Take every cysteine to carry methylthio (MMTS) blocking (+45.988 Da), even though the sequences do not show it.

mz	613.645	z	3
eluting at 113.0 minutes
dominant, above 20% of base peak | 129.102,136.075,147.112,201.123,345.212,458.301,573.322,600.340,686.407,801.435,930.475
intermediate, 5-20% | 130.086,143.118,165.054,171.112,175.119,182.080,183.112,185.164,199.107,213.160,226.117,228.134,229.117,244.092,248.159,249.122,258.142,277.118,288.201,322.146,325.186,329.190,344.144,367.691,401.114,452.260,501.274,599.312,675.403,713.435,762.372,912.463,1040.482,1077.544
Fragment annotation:
mz,ion
147.112,y1
248.159,y2
345.212,y3
458.301,y4
573.322,y5
686.407,y6
801.435,y7
930.475,y8
1077.544,y9
228.134,b2
599.312,b5
762.372,b6
129.102,y1-18
130.086,y1-17
912.463,y8-18
452.260,b4-18
171.112,int PT-28
199.107,int PT
201.123,int DL-28
229.117,int DL
244.092,int NE
249.122,int FE-28
277.118,int FE
344.144,int DLD
136.075,Y immonium
Possible sequences:
- LNKNEYFEDLDLPTK | secure, 99%
Elemental formula: C83H127N19O28 | Calculated mass: 1837.9098 Da | Share of listed intensity explained: 78% | Measured neutral mass: 1837.913 Da

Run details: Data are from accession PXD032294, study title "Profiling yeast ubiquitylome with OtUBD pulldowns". Source species: Saccharomyces cerevisiae. Conditions of this sample: material: whole cell lysate, affinity pulldown eluate; medium: YPD; time: mid-exponential phase. Protease used: trypsin. The peptides were measured on Q Exactive.